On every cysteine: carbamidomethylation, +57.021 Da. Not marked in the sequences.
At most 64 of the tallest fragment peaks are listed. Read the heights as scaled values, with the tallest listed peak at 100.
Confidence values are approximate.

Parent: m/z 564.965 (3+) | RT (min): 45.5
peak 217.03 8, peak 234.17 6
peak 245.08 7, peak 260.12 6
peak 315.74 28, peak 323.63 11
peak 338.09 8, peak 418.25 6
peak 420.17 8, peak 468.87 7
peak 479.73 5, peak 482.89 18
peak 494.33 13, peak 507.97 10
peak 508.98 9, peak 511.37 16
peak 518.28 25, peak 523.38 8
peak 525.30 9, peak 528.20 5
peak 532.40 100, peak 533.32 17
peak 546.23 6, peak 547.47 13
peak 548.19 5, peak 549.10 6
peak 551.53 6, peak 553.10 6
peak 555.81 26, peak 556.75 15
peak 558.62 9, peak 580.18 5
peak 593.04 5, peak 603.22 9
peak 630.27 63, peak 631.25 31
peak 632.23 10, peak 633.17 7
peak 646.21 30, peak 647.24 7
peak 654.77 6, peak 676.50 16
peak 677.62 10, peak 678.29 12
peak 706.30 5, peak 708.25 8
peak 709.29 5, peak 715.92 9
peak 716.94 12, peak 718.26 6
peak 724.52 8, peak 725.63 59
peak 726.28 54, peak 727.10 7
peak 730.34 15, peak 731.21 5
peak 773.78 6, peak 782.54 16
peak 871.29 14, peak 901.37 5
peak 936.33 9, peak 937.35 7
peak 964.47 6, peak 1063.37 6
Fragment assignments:
- 234.17: y2 +SK
- 420.17: y4 +GE
- 630.27: y6 +PL
- 315.74: y6^2
- 706.30: b7
- 418.25: b8^2 +E
- 964.47: b9 +E
- 482.89: b9^2
- 1063.37: b10 +V
- 532.40: b10^2
- 730.34: b14^2
- 523.38: b10-H2O^2
- 494.33: b5 or y9^2
- 631.25: y6 M+1
Suggested sequence: LGHADLVEEVPLGESK (firm)
Calculated mass: 1691.8730 Da
Intensity explained: 35%
Neutral mass: 1691.873 Da
Residues whose order the peaks leave open: L1-V7, P11-L12, G13-E14, S15-K16

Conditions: For digestion, trypsin was used. Fragmentation | CID. The fragment scans are low resolution (about ±0.5 m/z).